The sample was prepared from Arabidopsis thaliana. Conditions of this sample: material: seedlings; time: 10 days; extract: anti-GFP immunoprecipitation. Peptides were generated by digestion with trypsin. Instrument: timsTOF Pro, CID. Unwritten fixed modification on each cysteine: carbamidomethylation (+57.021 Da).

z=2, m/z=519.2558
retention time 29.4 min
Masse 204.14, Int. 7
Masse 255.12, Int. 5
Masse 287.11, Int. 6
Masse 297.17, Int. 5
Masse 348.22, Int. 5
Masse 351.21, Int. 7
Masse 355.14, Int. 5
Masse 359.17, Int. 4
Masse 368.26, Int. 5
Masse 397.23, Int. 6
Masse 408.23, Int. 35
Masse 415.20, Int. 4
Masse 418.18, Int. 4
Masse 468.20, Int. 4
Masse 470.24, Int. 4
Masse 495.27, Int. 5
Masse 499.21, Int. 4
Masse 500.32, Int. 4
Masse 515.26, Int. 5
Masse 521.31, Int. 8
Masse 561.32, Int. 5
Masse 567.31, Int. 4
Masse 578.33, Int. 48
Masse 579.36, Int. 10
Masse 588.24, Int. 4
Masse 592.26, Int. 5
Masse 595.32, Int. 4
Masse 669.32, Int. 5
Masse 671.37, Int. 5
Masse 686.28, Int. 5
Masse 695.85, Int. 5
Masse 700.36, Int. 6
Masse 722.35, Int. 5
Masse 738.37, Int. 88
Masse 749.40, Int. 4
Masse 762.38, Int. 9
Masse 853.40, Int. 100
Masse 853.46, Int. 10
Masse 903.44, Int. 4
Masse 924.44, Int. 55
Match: LADCGIGFGK (confidence 99%)
Mods: only the fixed ones
Precursor error: -4.0 ppm
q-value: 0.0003
Stretches of unproven order: F8-K10
Interpreted peaks: 351.21 y3 | 408.23 y4 | 499.21 b5-H2O | 521.31 y5 | 561.32 y6-NH3 | 578.33 y6 | 738.37 y7 | 853.40 y8 | 924.44 y9